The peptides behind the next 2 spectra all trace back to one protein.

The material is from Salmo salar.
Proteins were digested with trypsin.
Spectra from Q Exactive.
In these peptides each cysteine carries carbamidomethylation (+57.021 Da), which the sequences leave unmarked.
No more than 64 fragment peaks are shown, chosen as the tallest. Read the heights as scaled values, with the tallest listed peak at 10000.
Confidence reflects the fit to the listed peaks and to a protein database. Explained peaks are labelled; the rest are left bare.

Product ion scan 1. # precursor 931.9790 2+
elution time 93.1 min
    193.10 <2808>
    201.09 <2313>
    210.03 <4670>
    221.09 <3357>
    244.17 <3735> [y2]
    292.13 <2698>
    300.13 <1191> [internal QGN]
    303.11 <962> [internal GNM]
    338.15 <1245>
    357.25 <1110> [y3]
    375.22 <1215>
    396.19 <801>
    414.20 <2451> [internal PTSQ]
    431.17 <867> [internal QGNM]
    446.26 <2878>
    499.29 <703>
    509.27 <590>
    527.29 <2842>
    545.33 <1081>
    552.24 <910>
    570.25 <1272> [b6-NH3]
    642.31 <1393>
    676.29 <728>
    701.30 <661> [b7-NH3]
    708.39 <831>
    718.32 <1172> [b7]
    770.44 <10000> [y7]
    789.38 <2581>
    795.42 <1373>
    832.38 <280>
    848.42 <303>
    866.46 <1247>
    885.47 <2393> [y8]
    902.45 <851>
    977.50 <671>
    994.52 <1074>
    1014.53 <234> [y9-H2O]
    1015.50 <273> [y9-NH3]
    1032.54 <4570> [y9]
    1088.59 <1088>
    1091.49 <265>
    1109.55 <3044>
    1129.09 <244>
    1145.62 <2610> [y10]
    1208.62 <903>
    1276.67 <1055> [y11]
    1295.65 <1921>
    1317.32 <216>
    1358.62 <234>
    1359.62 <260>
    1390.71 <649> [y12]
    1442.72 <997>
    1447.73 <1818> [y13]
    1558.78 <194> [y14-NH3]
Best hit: TSVQGNMIFDPTSQLPK - 90%

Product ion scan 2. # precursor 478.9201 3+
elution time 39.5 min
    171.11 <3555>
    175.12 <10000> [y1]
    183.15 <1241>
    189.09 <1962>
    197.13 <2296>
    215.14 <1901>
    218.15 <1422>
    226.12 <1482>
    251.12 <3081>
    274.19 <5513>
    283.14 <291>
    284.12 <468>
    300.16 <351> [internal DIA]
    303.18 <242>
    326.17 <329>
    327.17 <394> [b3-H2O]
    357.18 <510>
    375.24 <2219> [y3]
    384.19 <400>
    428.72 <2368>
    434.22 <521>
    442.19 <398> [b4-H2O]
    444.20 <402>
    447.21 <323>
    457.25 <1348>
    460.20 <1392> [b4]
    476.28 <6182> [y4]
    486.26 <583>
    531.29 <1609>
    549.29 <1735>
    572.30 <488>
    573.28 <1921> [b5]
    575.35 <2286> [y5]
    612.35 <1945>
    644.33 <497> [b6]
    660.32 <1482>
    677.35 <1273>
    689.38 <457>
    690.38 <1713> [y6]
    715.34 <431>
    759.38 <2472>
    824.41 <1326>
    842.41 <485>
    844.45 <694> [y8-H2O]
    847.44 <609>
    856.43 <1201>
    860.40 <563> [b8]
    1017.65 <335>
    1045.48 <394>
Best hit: SKEDIATDVTVTR - 98%

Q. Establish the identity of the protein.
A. Apolipoprotein B-100 (LOC106571178, A0A1S3M854).